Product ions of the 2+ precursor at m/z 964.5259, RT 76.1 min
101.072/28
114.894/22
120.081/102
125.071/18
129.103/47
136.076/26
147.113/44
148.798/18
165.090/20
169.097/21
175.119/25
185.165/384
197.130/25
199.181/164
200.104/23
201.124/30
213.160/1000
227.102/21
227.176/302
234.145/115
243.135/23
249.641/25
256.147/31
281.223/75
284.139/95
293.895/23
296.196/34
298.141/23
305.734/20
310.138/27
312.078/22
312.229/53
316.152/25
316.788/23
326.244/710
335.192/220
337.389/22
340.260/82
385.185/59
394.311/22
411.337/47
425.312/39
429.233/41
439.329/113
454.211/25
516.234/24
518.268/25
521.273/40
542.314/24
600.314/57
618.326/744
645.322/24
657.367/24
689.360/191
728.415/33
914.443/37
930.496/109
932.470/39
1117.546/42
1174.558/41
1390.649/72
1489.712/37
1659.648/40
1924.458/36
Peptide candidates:
1. VLLLVTDLEQDAPWTSK - almost certain, 99%
Formula: C88H142N20O28 | Calculated monoisotopic mass: 1927.0302 Da | Precursor error: +3.6 ppm | Intensity explained: 80% | Bond coverage: 10 of 16 | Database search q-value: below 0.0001 | Protein match: VWA domain-containing protein (FUT82_10550, A0A0B7GYV4) | Observed mass: 1927.037 Da
Ions assigned: 213.160 is b2, 618.326 is y5, 326.244 is b3, 185.165 is a2, 227.176 is int LL, 335.192 is y3, 689.360 is y6, 199.181 is int LL-CO, 234.145 is y2, 439.329 is b4, 284.139 is int PW, 340.260 is int LLL, 1390.649 is y12, 385.185 is int PWT, 600.314 is y5-H2O, 411.337 is a4, 129.103 is y1-H2O, 147.113 is y1, 429.233 is int LVTD, 521.273 is y4, 914.443 is y8-H2O, 1489.712 is y13, 256.147 is int PW-CO, 201.124 is int VT, 101.072 is Imm-Q, 316.152 is int VTD, 298.141 is int VTD-H2O, 243.135 is int LE, 169.097 is int AP

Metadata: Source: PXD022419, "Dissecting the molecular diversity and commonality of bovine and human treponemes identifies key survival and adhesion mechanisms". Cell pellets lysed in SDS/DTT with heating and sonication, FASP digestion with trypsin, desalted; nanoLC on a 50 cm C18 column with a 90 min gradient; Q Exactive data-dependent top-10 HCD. Conditions of this sample: material: cell pellet. The proteins were cleaved with trypsin. Instrument = Q Exactive.